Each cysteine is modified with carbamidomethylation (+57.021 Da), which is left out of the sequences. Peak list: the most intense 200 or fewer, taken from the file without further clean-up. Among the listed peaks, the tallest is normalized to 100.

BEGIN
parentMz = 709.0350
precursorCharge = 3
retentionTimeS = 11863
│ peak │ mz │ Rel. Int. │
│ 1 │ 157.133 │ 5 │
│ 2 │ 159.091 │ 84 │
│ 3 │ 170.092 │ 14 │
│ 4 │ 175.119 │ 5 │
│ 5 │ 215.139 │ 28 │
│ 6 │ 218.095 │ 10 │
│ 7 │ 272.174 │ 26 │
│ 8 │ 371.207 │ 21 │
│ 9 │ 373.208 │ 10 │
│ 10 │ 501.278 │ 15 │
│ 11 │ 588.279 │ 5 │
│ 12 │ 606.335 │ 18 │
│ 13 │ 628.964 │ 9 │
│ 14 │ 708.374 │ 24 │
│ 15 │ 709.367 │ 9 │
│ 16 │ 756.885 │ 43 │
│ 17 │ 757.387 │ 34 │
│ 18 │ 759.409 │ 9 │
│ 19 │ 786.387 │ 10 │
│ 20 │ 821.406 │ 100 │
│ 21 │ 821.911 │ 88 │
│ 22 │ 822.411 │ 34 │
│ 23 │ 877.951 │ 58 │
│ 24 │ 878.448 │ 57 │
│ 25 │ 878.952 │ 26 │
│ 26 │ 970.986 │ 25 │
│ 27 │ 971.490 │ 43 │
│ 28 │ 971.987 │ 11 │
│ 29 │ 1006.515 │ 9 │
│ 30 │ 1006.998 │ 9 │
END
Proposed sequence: LAWIEWDRPAQPWTVTR
Certainty: 0.99
PTMs: none; Elemental formula: C100H145N27O25; Calculated monoisotopic mass: 2124.0905 Da; Precursor error: -3.4 ppm; Share of listed intensity explained: 80%; Cleavages seen: 8 of 16; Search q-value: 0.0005; Source protein: Prolyl oligopeptidase family protein (PP_0375, Q88QV9); Neutral mass: 2124.083 Da; Stretches of unproven order: W6-D7, R8-Q11, P12-T16
Fragment ions: a2 = 157.133 | imm(W) = 159.091 | y1 = 175.119 | b3 = 371.207 | y10 2+ = 606.335 | y12 2+ = 756.885 | y12 2+ 13C = 757.387 | y6 = 759.409 | y13 2+ = 821.406 | y13 2+ 13C = 821.911 | y13 2+ 13C2 = 822.411 | y14 2+ = 877.951 | y14 2+ 13C = 878.448 | y14 2+ 13C2 = 878.952 | y15 2+ = 970.986 | y15 2+ 13C = 971.490 | y15 2+ 13C2 = 971.987 | y16 2+ = 1006.515

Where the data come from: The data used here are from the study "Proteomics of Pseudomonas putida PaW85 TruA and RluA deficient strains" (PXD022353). Sample: Pseudomonas putida KT2440. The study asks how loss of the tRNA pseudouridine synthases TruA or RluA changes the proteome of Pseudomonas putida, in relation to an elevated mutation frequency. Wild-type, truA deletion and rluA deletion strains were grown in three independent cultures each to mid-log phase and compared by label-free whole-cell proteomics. Sample conditions: strain: PaW85 (KT2440 isogenic); material: whole cells; genotype: rluA deletion; medium: M9 glucose + casamino acids; time: mid-log phase. The proteins underwent trypsin digestion. The mass spectrometer was LTQ Orbitrap XL.